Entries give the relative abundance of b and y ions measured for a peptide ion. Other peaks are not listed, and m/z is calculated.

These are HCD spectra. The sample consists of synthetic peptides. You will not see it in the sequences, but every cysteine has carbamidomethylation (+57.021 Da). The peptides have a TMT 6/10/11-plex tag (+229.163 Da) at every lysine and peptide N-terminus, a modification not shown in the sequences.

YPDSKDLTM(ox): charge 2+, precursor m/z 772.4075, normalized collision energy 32
[
166.053/200 = y1
267.101/300 = y2
393.234/7099 = b1
490.286/100 = b2
525.305/600 = b5²⁺
576.294/600 = y8²⁺
582.819/9999 = b6²⁺
605.313/4099 = b3
639.361/2300 = b7²⁺
689.885/3000 = b8²⁺
692.345/200 = b4
939.502/800 = y6
1151.582/1700 = y8
1164.630/100 = b6
]

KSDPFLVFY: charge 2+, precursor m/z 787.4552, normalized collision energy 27
[
329.150/800 = y2
517.308/900 = b5²⁺
573.850/4599 = b6²⁺
587.428/100 = b1
623.384/9999 = b7²⁺
696.918/4299 = b8²⁺
785.423/600 = y6
789.487/1800 = b3
1033.608/200 = b5
1146.692/600 = b6
1245.761/800 = b7
]

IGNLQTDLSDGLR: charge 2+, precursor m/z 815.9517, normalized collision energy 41
[
175.119/3899 = y1
288.203/200 = y2
343.254/1700 = b1
345.224/9999 = y3
400.276/1000 = b2
460.251/300 = y4
514.319/3000 = b3
547.283/400 = y5
627.403/1300 = b4
660.367/3401 = y6
755.461/1100 = b5
775.394/300 = y7
856.509/200 = b6
876.442/300 = y8
971.536/1700 = b7
1004.501/300 = y9
1084.620/200 = b8
1117.585/200 = y10
1231.628/100 = y11
1286.679/300 = b10
1288.649/600 = y12
1343.700/100 = b11
1456.785/200 = b12
]

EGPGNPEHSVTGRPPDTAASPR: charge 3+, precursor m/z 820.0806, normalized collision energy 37
[
175.119/3076 = y1
272.172/1538 = y2
359.213/4614 = b1
416.234/2307 = b2
456.233/1538 = y9²⁺
501.278/769 = y5
524.256/2307 = b8²⁺
567.773/2307 = b9²⁺
570.308/769 = b4
602.326/9999 = y6
662.852/769 = y13²⁺
684.351/6923 = b5
717.353/769 = y7
774.392/4614 = b13²⁺
774.898/6152 = y15²⁺
887.945/3076 = y17²⁺
910.447/6152 = b7
911.458/8461 = y9
928.958/5385 = b16²⁺
1022.004/1538 = y20²⁺
1050.515/5385 = y21²⁺
1094.035/769 = b20²⁺
1134.538/769 = b9
1142.561/3076 = b21²⁺
]

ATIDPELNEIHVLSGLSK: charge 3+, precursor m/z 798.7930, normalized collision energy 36
[
301.207/633 = b1
376.276/3545 = y1
463.308/3796 = y2
535.332/759 = y8²⁺
630.366/9872 = b4
633.413/3291 = y4
720.445/6708 = y5
731.891/5825 = b11²⁺
781.425/2405 = b12²⁺
833.529/9999 = y6
856.461/4304 = b6
932.598/3796 = y7
969.545/2152 = b7
1069.657/2785 = y8
1083.588/1139 = b8
1212.631/4177 = b9
1325.715/4809 = b10
]